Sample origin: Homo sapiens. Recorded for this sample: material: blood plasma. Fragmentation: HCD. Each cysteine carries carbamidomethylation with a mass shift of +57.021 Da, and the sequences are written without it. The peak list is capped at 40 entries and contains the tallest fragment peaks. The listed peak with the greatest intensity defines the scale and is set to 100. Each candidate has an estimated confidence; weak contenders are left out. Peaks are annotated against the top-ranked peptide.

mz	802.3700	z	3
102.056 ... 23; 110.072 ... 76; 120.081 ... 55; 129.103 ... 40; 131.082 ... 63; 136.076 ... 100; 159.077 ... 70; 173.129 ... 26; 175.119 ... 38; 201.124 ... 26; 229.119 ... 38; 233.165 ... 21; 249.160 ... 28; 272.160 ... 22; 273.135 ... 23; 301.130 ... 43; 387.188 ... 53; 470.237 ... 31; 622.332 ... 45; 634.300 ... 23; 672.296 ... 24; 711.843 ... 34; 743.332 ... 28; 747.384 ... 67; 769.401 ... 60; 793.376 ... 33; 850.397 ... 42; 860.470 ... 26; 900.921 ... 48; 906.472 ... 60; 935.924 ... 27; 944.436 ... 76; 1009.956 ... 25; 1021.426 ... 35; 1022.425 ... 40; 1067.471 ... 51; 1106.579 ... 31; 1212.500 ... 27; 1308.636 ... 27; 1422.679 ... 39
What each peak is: 175.119 is y1 +R; 622.332 is y5; 769.401 is y6 +F; 1106.579 is y9 +SLH; 1308.636 is y11 +SD; 1422.679 is y12 +N; 711.843 is y12++; 793.376 is y13++ +Y; 850.397 is y14++ +N; 900.921 is y15++ +T; 944.436 is y16++ +S; 1009.956 is y17++ +M; 1067.471 is y18++ +D; 159.077 is b2 +SA; 272.160 is b3 +I; 387.188 is b4 +D; 935.924 is y16-NH3++; 131.082 is a2; 173.129 is SL-CO internal; 201.124 is SL internal; 229.119 is ID internal; 110.072 is Imm-H; 120.081 is Imm-F; 136.076 is Imm-Y
Candidate peptides:
1. SAIDMSTNYNSDSLHFSNVFR [near certain, 99%]
PTMs: none
Calculated mass: 2404.0754 Da
Explained intensity: 67%
Cleavages seen: 13 of 20
From protein: Apolipoprotein B-100 (APOB, P04114)
Position in protein: 1877-1897
Neutral mass: 2404.088 Da